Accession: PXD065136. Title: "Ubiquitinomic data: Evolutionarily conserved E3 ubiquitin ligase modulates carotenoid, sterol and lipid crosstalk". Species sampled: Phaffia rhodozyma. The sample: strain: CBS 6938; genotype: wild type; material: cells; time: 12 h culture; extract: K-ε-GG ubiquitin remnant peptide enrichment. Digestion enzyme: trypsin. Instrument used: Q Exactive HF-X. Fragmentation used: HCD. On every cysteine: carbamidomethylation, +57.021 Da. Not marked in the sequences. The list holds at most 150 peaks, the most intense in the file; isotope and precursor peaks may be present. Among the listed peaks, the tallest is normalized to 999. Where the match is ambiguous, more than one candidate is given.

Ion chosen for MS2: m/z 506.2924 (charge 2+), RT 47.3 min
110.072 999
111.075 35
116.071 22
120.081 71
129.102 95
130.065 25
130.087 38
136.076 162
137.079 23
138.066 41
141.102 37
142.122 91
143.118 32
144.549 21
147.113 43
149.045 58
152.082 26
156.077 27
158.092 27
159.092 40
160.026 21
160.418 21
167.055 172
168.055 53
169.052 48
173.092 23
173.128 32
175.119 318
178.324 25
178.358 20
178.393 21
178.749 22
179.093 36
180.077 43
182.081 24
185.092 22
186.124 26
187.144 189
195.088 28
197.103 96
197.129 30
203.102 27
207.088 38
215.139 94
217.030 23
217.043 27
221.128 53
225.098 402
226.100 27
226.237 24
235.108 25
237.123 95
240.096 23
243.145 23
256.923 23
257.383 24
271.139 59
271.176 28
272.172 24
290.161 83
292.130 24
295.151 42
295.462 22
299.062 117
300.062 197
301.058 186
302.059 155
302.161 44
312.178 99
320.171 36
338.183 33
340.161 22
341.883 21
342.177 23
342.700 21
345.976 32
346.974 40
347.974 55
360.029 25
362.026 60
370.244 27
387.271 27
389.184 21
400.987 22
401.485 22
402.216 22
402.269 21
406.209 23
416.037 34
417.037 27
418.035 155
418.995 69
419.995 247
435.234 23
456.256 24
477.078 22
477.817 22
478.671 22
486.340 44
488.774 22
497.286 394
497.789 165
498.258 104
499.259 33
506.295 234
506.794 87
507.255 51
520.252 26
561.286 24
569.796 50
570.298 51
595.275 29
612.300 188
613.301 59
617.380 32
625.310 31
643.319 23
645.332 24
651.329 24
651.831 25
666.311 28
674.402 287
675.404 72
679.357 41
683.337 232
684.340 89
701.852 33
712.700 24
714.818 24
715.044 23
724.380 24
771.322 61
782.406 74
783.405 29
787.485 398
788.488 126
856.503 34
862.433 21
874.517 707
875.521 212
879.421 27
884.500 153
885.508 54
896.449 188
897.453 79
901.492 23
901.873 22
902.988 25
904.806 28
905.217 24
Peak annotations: 175.119 y1 +R | 387.271 y3 +VI | 486.340 y4 +V | 617.380 y5 +M | 674.402 y6 +G | 787.485 y7 +I | 874.517 y8 +S | 225.098 b2 +HS | 338.183 b3 +I | 625.310 b6 +GMV | 724.380 b7 +V | 158.092 y1-NH3 | 271.176 y2-NH3 | 370.244 y3-NH3 | 856.503 y8-H2O | 207.088 b2-H2O | 320.171 b3-H2O | 197.103 a2 | 497.286 precursor-H2O(2+) | 506.295 precursor(2+) | 389.184 SIGM internal | 110.072 imm(H) | 111.075 imm(H) isotope | 226.100 b2 isotope | 497.789 precursor-H2O(2+) isotope | 506.794 precursor(2+) isotope | 675.404 y6 isotope | 788.488 y7 isotope | 875.521 y8 isotope
Match: HSIGMVVIR
Match confidence: 0.99
Alternatives: none found
Modifications: none
Formula: C44H78N14O11S
Error: +0.7 ppm
Explained intensity: 44%
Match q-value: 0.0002
Protein match: Small nuclear ribonucleoprotein G (A0A0F7SPM8)
Position in protein: 55-63
Order not fixed by the main ion series: none